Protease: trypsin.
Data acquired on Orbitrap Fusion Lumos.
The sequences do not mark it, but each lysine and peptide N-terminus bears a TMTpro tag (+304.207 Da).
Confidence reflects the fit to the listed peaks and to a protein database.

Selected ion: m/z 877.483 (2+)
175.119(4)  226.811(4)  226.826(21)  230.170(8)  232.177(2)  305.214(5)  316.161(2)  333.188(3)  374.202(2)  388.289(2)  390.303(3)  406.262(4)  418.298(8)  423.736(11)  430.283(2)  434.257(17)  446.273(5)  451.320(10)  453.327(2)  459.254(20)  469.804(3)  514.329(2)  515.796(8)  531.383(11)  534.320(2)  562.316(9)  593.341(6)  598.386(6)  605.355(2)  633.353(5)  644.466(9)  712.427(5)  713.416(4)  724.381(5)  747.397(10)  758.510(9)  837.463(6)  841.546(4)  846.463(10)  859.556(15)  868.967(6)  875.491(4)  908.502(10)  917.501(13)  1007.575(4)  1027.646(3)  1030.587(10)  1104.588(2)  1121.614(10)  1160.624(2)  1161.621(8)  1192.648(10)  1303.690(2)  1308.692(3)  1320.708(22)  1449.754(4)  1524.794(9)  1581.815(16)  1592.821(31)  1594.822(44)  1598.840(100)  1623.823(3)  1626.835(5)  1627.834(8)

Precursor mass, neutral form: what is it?
1752.951 Da = 2 × (m/z − 1.00728).

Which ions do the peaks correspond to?
ion	m/z
y1 +R	175.119
y3 +TG	333.188
y4 +L	446.273
y5 +F	593.341
y6 +M	724.381
y7 +L	837.463
y8 +A	908.502
y9 +V	1007.575
y10 +N	1121.614
y11 +A	1192.648
y12 +Q	1320.708
b1 +E	434.257
b2 +Q	562.316
b3 +A	633.353
b4 +N	747.397
b5 +V	846.463
b6 +A	917.501
b7 +L	1030.587
b8 +M	1161.621
b9 +F	1308.692
y3-NH3	316.161
y10-NH3	1104.588
y12-NH3	1303.690
a1	406.262
a2	534.320
a3	605.355
prec-NH3++	868.967
cleaved tag	305.214

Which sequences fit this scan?
EQANVALMFLTGR
Match probability: 0.99

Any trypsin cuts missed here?
No.

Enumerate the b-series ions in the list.
b1, b2, b3, b4, b5, b6, b7, b8 and b9.

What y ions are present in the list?
y1, y3, y4, y5, y6, y7, y8, y9, y10, y11 and y12.